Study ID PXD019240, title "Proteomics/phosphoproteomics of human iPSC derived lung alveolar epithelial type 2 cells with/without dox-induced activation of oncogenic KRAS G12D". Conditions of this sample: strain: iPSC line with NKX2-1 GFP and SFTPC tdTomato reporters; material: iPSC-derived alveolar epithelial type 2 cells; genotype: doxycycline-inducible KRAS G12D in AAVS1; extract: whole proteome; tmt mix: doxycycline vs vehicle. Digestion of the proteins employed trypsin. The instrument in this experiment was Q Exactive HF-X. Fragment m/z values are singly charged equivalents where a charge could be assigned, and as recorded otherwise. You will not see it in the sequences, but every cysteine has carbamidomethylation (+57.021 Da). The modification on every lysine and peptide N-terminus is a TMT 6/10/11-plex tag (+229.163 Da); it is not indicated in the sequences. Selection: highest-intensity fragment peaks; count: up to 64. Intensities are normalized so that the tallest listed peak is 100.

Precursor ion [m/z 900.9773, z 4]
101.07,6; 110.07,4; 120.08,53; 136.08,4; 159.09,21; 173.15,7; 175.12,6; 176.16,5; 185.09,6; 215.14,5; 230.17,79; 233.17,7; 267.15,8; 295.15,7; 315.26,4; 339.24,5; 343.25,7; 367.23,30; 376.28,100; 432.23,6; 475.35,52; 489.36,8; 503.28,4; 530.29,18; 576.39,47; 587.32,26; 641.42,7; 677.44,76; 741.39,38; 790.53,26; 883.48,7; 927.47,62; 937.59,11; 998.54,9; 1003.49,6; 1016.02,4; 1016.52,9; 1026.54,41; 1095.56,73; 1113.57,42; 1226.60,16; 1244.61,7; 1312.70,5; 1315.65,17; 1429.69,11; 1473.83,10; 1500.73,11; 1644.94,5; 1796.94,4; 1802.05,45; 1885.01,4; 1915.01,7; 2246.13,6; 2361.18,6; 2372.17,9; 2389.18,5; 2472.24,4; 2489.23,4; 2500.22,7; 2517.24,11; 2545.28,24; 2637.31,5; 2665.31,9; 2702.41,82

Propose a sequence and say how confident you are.
#1 HYGPGWVSMANAGKDTNGSQFFITTVK - 99%

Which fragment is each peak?
101.07 [immonium Q], 110.07 [immonium H], 120.08 [immonium F], 136.08 [immonium Y], 159.09 [immonium W], 215.14 [internal-IT], 230.17 [cleaved tag], 267.15 [internal-FF-CO], 295.15 [internal-FF], 367.23 [b1+], 376.28 [y1+], 475.35 [y2+], 530.29 [b2+], 576.39 [y3+], 587.32 [b3+], 677.44 [y4+], 741.39 [b5+], 790.53 [y5+], 927.47 [b6+], 937.59 [y6+], 998.54 [a7+], 1026.54 [b7+], 1095.56 [b8-H2O+], 1113.57 [b8+], 1226.60 [b9-H2O+], 1244.61 [b9+], 1315.65 [b10+], 1429.69 [b11+], 1500.73 [b12+], 1915.01 [b14+], 2361.18 [a19+], 2372.17 [b19-NH3+], 2389.18 [b19+], 2489.23 [a20+], 2500.22 [b20-NH3+], 2517.24 [b20+]

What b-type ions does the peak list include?
b1, b2, b3, b5, b6, b7, b8, b9, b10, b11, b12, b14, b19 and b20.

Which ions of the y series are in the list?
y1, y2, y3, y4, y5 and y6.